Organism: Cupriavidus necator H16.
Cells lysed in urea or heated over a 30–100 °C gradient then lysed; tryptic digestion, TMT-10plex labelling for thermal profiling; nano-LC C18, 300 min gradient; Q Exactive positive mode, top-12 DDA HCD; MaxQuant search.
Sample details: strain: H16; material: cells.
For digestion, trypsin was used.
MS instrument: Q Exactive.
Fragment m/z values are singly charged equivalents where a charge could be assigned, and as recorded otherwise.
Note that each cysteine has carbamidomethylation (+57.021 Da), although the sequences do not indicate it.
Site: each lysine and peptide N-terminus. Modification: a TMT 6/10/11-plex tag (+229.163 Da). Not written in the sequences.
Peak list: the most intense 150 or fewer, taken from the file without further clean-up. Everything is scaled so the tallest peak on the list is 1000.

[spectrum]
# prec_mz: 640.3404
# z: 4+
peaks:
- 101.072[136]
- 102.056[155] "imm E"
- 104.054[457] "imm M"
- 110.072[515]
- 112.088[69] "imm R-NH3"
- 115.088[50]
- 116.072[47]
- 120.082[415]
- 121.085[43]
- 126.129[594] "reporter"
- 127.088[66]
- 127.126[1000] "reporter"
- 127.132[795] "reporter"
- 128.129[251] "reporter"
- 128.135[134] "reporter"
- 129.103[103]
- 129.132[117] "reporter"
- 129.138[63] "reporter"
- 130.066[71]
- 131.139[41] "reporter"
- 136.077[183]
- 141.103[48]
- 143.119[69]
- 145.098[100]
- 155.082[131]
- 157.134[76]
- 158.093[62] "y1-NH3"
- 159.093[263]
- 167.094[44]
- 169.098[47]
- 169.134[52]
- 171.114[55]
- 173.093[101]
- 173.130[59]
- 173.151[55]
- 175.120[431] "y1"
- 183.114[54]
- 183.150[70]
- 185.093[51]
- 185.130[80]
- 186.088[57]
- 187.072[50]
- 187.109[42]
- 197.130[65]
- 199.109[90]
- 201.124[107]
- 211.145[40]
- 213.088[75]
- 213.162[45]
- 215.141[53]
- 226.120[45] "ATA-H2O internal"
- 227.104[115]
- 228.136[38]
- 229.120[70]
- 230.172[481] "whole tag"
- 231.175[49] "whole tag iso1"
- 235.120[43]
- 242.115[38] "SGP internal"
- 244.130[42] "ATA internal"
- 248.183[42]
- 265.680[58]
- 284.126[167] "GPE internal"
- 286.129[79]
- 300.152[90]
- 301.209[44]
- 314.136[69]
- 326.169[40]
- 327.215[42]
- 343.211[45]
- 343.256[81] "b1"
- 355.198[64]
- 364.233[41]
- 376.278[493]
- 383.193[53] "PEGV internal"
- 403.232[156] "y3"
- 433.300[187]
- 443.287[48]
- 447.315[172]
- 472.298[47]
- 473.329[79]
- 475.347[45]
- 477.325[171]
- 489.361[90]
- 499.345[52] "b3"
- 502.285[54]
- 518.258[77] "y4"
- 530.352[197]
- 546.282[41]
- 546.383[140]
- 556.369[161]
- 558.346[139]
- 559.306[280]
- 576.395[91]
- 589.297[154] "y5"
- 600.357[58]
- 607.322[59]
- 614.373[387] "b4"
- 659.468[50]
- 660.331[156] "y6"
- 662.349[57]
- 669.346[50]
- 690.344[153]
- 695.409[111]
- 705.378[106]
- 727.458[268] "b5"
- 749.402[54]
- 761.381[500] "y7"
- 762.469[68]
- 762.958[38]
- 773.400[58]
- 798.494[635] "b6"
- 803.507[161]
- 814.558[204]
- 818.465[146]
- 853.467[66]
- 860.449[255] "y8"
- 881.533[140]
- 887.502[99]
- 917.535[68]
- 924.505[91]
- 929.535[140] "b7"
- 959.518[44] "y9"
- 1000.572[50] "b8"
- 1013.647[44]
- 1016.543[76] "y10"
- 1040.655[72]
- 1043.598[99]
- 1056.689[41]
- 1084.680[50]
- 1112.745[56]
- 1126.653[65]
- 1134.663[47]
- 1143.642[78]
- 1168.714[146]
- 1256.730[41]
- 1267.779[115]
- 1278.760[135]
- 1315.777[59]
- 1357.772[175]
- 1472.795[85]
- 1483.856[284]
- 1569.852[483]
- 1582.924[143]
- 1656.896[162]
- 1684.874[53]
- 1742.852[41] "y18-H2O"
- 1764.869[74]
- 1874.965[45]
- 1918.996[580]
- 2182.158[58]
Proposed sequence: LGVDLAMATASGPEGVVTAADVER, probability 99%
Mods: only the fixed ones; Molecular formula: C106[13C]4H185N28[15N]O38S; Calculated monoisotopic mass: 2557.3261 Da; Explained intensity: 40%; Cleavages seen: 16 of 23; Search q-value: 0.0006; Observed mass: 2557.332 Da